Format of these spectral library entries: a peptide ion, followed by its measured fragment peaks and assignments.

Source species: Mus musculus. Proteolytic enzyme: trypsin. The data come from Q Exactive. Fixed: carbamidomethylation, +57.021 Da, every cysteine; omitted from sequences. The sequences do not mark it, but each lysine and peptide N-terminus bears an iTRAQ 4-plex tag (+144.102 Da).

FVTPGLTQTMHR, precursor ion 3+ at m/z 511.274
101.071	3	Imm-Q
110.071	10	Imm-H
119.082	3	?
120.081	5	Imm-F
136.076	4	?
145.108	37	intact tag
145.114	3	?
155.082	4	internal-PG
158.093	3	y1-NH3
169.134	4	?
175.119	23	y1
197.129	4	?
212.103	3	internal-TQ-H2O
228.182	3	?
230.114	5	internal-TQ
230.198	11	?
245.128	3	?
252.146	4	?
258.193	22	?
264.183	3	a1
269.106	2	internal-MH
291.215	37	?
292.178	13	b1
295.151	6	y2-NH3
308.693	6	?
312.178	10	y2
326.170	3	?
327.660	4	y5-H2O++
328.152	5	y5-NH3++
360.666	4	?
362.253	3	?
391.246	17	b2
402.247	10	?
405.261	6	?
420.258	34	?
430.754	2	?
443.218	13	y3
448.268	7	?
464.299	3	a3
472.277	5	?
474.283	25	b3-H2O
492.294	38	b3
499.311	2	?
519.326	14	?
527.239	3	y4-NH3
529.310	3	?
544.266	35	y4
598.369	3	?
616.379	100	?
646.369	43	b5
654.315	5	y5-H2O
655.298	11	y5-NH3
672.325	23	y5
712.320	3	?
716.370	3	?
731.459	4	a6
745.438	3	?
755.362	3	y6-H2O
756.348	3	y6-NH3
759.453	5	b6
763.448	49	?
773.372	23	y6
876.533	21	?
943.477	4	y8
Estimated probability: 99%